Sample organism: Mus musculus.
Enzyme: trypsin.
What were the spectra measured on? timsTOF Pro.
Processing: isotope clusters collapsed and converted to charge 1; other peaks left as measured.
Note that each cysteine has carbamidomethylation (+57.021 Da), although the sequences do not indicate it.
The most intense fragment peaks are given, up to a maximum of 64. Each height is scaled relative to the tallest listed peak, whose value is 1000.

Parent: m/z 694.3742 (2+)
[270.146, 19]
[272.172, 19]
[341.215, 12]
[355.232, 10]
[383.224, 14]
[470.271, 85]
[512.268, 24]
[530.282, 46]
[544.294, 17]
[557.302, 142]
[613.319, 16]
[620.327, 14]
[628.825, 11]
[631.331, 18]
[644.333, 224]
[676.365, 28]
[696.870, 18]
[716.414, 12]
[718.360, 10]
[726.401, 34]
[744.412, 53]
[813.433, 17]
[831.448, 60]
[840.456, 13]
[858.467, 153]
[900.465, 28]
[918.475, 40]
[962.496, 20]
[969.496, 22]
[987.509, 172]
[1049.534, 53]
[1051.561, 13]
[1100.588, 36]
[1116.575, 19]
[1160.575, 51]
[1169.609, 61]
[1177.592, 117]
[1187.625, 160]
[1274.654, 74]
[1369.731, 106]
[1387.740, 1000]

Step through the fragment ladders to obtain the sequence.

The neutral mass calculated from the precursor m/z 694.3742 and charge 2+ is 1386.734 Da.

y ions read from the C-terminal end; the starting point is water plus a proton (19.018):
y2 272.172: +253.154 = a gap, perhaps P + R
y4 470.271: +198.099 = a gap, perhaps P + T
y5 557.302: +87.031 = S
y6 644.333: +87.031 = S
y? 858.467: +214.134 = a gap, perhaps L/I + T
y? 987.509: +129.042 = E
y? 1100.588: +113.079 = L/I
y? 1187.625: +87.037 = S
y? 1274.654: +87.029 = S
Step from the final y ion to the whole peptide (MH+): 113.09 = L/I

The b series goes from the N-terminus, and its starting value is a proton (1.007):
b? 530.282: +529.275 = a stretch that the mass alone does not identify
b? 744.412: +214.130 = a gap, perhaps L/I + T
b? 831.448: +87.036 = S
b? 918.475: +87.027 = S
b? 1116.575: +198.100 = a gap, perhaps P + T
Final b -> MH+ less water: 253.16 = a gap, perhaps P + R

Together the steps give LSSLE(214.130 Da)SS(198.100 Da)(253.154 Da), with each open stretch written as its mass. Leu and Ile weigh the same, so both are written L.

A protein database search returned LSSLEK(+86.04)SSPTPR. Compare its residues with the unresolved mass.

- K(+86.04): calculated 214.132, observed 214.130
- PT: calculated 198.100, observed 198.100
- PR: calculated 253.154, observed 253.154
The whole peptide comes to 1386.735 Da, against 1386.734 measured.

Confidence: probable
Fragment assignments: 272.17 (y2); 470.27 (y4); 557.30 (y5); 644.33 (y6); 858.47 (y7); 987.51 (y8); 1100.59 (y9); 1187.63 (y10); 1274.65 (y11); 530.28 (b5); 744.41 (b6); 831.45 (b7); 918.48 (b8); 1116.58 (b10); 840.46 (y7-18); 969.50 (y8-18); 1169.61 (y10-18); 628.83 (y11-18^2); 270.15 (b3-18); 383.22 (b4-18); 512.27 (b5-18); 726.40 (b6-18); 813.43 (b7-18); 900.47 (b8-18); 716.41 (a6); 1387.74 (precursor); 544.29 (int SLEK(+86.04))